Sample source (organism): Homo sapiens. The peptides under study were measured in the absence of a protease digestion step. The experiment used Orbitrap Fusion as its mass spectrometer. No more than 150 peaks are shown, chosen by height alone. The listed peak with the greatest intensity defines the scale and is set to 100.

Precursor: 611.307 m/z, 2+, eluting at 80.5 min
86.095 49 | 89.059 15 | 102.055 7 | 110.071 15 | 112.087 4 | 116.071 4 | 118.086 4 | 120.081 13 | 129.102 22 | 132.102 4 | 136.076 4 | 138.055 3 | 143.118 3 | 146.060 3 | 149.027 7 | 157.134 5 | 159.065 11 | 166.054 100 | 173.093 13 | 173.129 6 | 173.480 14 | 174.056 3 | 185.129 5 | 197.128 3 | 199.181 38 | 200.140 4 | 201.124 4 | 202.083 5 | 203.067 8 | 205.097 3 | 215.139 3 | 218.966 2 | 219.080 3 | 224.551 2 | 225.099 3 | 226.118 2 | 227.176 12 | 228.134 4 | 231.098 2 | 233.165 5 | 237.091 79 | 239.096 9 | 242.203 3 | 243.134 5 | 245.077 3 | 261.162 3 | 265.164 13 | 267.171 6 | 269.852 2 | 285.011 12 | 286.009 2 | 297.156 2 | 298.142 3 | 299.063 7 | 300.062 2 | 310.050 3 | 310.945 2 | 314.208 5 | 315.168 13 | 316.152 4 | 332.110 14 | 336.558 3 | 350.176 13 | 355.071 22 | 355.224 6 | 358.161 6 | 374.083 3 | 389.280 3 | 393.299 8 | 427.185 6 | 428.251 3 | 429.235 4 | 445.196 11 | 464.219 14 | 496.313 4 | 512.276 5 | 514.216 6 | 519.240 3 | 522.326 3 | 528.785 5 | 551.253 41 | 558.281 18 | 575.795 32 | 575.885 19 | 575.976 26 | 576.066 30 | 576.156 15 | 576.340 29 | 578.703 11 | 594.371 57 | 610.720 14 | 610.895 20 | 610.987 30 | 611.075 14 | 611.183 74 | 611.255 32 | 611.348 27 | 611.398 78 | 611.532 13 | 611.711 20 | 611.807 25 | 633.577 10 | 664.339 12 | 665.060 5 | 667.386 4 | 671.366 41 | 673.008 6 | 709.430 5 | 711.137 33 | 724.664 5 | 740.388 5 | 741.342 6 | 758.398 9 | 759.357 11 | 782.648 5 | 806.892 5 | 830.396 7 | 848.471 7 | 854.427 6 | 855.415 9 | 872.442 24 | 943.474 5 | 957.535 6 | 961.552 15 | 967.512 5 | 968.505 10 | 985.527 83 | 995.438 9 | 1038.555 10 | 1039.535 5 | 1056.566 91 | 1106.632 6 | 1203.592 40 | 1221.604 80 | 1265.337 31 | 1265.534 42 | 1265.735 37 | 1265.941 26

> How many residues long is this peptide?
Residue count: 11.

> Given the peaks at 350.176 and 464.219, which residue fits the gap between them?
Taking the difference yields 114.043, in agreement with asparagine (N), residue mass 114.043.

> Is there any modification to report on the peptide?
Yes, the peptide has oxidation on M11.

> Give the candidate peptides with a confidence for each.
* LLSDELSNIAM[+15.9949] | 0.99

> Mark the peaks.
86.095 -> Imm-L/I | 102.055 -> Imm-E | 157.134 -> int(IA-CO) | 166.054 -> y1 | 173.093 -> y2-CH4SO | 173.129 -> int(LS-CO) | 185.129 -> int(IA) | 199.181 -> a2 | 200.140 -> int(NI-CO) | 201.124 -> int(LS) | 202.083 -> int(SN) | 203.067 -> int(SD) | 215.139 -> int(EL-CO) | 219.080 -> y2-H2O | 227.176 -> b2 | 228.134 -> int(NI) | 237.091 -> y2 | 243.134 -> int(EL) | 245.077 -> int(DE) | 297.156 -> int(LSN-H2O) | 298.142 -> int(LSD-H2O) | 314.208 -> b3 | 315.168 -> int(LSN) | 316.152 -> int(LSD) | 332.110 -> int(SDE) | 350.176 -> y3 | 358.161 -> int(DEL) | 428.251 -> int(LSNI) | 429.235 -> b4 | 445.196 -> int(LSDE) | 464.219 -> y4 | 551.253 -> y5 | 558.281 -> b5 | 664.339 -> y6 | 671.366 -> b6 | 740.388 -> b7-H2O | 758.398 -> b7 | 854.427 -> b8-H2O | 855.415 -> b8-NH3 | 872.442 -> b8 | 957.535 -> a9 | 967.512 -> b9-H2O | 968.505 -> b9-NH3 | 985.527 -> b9 | 995.438 -> y9 | 1038.555 -> b10-H2O | 1039.535 -> b10-NH3 | 1056.566 -> b10 | 1221.604 -> p